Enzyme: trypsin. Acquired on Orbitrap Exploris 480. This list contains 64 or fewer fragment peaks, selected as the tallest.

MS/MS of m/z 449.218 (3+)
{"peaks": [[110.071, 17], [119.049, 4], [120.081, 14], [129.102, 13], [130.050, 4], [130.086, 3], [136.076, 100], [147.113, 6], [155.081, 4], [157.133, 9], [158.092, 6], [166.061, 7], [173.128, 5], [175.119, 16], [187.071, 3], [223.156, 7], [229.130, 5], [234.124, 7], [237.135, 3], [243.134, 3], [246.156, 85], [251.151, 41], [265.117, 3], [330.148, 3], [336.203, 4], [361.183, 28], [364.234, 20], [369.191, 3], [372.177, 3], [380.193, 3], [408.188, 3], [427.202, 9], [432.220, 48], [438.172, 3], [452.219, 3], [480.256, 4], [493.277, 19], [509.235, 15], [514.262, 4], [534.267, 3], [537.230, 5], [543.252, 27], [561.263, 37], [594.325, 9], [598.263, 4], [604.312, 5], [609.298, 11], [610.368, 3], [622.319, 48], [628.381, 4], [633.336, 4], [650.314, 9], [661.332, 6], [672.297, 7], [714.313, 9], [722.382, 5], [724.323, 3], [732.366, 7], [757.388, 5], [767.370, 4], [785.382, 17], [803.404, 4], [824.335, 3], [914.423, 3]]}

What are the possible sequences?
{"IHIEEYEADAR": 0.99}

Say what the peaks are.
| m/z | ion |
|---|---|
| 110.07 | imm. H |
| 136.08 | imm. Y |
| 158.09 | y1-NH3 |
| 175.12 | y1 |
| 187.07 | int AD |
| 223.16 | a2 |
| 229.13 | y2-NH3 |
| 243.13 | int IE |
| 246.16 | y2 |
| 251.15 | b2 |
| 361.18 | y3 |
| 364.23 | b3 |
| 372.18 | int IEE |
| 380.19 | int HIE |
| 432.22 | y4 |
| 493.28 | b4 |
| 509.24 | int HIEE |
| 543.25 | y5-H2O |
| 561.26 | y5 |
| 594.33 | a5 |
| 604.31 | b5-H2O |
| 622.32 | b5 |
| 724.32 | y6 |
| 757.39 | a6 |
| 767.37 | b6-H2O |
| 785.38 | b6 |
| 914.42 | b7 |

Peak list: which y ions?
y1, y2, y3, y4, y5 and y6.

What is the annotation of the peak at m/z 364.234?
The ion at m/z 364.234 is b3, corresponding to the first 3 residues (IHI), charge 1+.

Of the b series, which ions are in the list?
b2, b3, b4, b5, b6 and b7.

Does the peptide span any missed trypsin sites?
No, none.